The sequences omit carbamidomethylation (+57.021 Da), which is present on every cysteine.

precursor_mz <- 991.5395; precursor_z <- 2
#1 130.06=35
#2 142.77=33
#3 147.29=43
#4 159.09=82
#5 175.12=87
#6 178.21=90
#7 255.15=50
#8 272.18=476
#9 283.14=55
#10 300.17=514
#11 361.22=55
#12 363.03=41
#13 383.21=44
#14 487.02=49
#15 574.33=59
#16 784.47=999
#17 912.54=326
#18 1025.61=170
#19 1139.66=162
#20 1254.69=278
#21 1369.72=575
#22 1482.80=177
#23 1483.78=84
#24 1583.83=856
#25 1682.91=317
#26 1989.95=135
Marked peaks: {"y1 +R": 175.12, "y3 +SV": 361.22, "y5 +NV": 574.33, "y7 +PL": 784.47, "y8 +Q": 912.54, "y9 +L": 1025.61, "y10 +N": 1139.66, "y11 +D": 1254.69, "y12 +D": 1369.72, "y13 +L": 1482.80, "y14 +T": 1583.83, "y15 +V": 1682.91, "b2 +WL": 300.17, "a2": 272.18, "imm W": 159.09}
Proposed sequence: WLVTLDDNLQPLNVSVR
Confidence in the match: 99%
Alternatives: none
Error: +0.6 ppm
Matched intensity: 89%
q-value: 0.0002
From protein: 26S proteasome non-ATPase regulatory subunit 2 (LOC113499000, A0A7E5W4C9)
Organism: Trichoplusia ni

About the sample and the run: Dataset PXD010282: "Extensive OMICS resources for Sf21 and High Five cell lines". The study's record names Spodoptera frugiperda and Trichoplusia ni. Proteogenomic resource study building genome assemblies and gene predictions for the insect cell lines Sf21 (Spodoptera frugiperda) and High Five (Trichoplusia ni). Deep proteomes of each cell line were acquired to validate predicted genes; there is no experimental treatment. The sample: strain: High Five; material: cells; extract: tryptic peptides, high pH reversed-phase prefractionated; method: MaxQuant Andromeda peak list, HCD FTMS. The protein sample was treated with trypsin for digestion. Multiply charged fragments may be listed at their singly charged m/z, since the data were charge-deconvoluted.